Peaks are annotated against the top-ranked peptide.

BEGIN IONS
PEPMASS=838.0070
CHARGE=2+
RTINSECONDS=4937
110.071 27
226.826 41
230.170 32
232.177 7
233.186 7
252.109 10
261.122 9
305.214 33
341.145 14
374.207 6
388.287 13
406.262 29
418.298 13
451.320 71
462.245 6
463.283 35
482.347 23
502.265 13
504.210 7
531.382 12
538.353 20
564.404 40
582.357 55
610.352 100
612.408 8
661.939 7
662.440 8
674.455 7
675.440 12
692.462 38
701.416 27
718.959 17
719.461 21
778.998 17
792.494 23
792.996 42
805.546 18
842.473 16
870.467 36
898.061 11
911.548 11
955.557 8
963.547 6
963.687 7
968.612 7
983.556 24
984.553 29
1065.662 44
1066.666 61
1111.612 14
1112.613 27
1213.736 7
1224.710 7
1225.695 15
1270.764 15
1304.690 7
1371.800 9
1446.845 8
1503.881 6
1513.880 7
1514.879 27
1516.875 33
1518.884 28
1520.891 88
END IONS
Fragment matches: 451.32 -> y1+ +K[TMTpro] | 564.40 -> y2+ +L | 692.46 -> y3+ +Q | 805.55 -> y4+ +I | 968.61 -> y5+ +Y | 1065.66 -> y6+ +P | 406.26 -> b1+ +[TMTpro]-T | 463.28 -> b2+ +G | 610.35 -> b3+ +F | 870.47 -> b5+ +PY | 983.56 -> b6+ +I | 1111.61 -> b7+ +Q | 674.46 -> y3-H2O+ | 675.44 -> y3-NH3+ | 582.36 -> a3+ | 842.47 -> a5+ | 955.56 -> a6+ | 374.21 -> int(PYI) | 502.27 -> int(PYIQ) | 305.21 -> whole tag | 984.55 -> b6+ 13C
Top hit: [TMTpro]-TGFPYIQLK[TMTpro] (near certain, 99%)
Mods: a TMTpro tag on the N-terminus and a TMTpro tag on K9; Chemical formula: C68[13C]14H129N13[15N]4O19; Precursor error: -0.4 ppm; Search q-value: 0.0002; Neutral mass: 1673.999 Da; Order not shown by the fragments: none

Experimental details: Proteins were subjected to digestion with trypsin. Instrument for these spectra: Orbitrap Fusion Lumos.